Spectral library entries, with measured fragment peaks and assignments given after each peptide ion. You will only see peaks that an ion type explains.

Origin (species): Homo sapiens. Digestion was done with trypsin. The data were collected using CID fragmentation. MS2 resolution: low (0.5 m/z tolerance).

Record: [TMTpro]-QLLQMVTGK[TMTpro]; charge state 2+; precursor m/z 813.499
- 1194.8: 0.151 <y8 13C>
- 1193.8: 0.505 <y8>
- 1175.8: 0.143 <b8>
- 1118.6: 0.464 <b7>
- 1081.6: 0.143 <y7 13C>
- 1080.7: 0.448 <y7>
- 1018.6: 0.250 <b6 13C>
- 1017.6: 1.000 <b6>
- 968.6: 0.139 <y6 13C>
- 967.6: 0.480 <y6>
- 919.7: 0.140 <b5 13C>
- 918.6: 0.591 <b5>
- 840.4: 0.115 <y5 13C>
- 839.5: 0.608 <y5>
- 805.0: 0.468 <p-H2O^2>
- 788.5: 0.178 <b4 13C>
- 787.5: 0.912 <b4>
- 708.5: 0.566 <y4>
- 659.5: 0.651 <b3>
- 610.4: 0.155 <y3 13C>
- 609.4: 0.925 <y3>
- 546.4: 0.463 <b2>
- 508.4: 0.488 <y2>
- 451.3: 0.286 <y1>
- 433.3: 0.521 <b1>
Posterior probability: 0.99